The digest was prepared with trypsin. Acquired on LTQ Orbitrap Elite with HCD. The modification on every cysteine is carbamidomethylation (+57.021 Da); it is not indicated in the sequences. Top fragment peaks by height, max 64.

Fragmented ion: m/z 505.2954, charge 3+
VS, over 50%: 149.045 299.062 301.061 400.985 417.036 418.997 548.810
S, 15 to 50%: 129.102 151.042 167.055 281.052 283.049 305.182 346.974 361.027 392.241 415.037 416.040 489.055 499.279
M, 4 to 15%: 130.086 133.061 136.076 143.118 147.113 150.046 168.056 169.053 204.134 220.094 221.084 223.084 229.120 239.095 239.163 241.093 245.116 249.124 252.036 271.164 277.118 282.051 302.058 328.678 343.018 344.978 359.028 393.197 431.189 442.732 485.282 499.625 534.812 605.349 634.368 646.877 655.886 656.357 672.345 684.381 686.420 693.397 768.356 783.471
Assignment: IRRDDEVIVITGK
ID confidence: 0.99
Other contenders: none
Mods: none
Molecular formula: C65H116N20O21
Share of listed intensity explained: 21%
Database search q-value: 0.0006
Assignments: {"147.113": "y1", "204.134": "y2", "305.182": "y3", "271.164": "b4²⁺", "656.357": "b5", "328.678": "b5²⁺", "393.197": "b6²⁺", "442.732": "b7²⁺", "499.279": "b8²⁺", "548.810": "b9²⁺", "605.349": "b10²⁺", "655.886": "b11²⁺", "684.381": "b12²⁺", "129.102": "y1-H2O", "130.086": "y1-NH3", "768.356": "b6-NH3", "646.877": "b11-H2O²⁺", "499.625": "prec-NH3³⁺"}